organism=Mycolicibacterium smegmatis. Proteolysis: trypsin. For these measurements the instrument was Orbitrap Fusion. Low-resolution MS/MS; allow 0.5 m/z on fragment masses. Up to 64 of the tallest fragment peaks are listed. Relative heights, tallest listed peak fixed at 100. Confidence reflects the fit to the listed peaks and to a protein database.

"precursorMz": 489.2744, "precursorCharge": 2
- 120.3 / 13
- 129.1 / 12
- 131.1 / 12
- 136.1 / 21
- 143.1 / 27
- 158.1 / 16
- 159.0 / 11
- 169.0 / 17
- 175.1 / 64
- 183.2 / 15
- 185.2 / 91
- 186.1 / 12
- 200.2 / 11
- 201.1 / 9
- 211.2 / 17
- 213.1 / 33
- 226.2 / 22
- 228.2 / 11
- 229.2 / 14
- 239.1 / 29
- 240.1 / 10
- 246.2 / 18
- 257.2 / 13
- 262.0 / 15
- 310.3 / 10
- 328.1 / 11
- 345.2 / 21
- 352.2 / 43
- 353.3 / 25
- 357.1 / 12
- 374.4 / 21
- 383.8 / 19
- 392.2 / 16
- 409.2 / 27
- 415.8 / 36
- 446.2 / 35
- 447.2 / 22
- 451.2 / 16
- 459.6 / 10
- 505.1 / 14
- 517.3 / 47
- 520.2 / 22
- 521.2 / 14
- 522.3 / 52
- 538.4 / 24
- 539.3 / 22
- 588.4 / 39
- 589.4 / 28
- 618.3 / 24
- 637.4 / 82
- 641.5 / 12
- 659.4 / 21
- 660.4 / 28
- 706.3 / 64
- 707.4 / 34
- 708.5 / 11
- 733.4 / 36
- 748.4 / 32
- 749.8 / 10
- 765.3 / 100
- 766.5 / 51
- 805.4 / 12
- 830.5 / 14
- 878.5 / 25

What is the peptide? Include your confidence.
VLQDLYAR
Match confidence: high

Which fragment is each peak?
ion	m/z
y6	765.3
a2	185.2
y5	637.4
y1	175.1
y4	522.3
y6+i	766.5
b2	213.1
y3	409.2
y7	878.5
immonium Y	136.1
y2	246.2
y1-NH3	158.1
y3-NH3	392.2
y2-H2O	228.2

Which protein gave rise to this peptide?
Phosphoenolpyruvate carboxylase (ppc, A0QWX4), residues 803 to 810.

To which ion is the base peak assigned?
m/z 765.3, ion y6, the last 6 residues (QDLYAR), charge 1+.

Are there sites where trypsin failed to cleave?
Zero missed sites.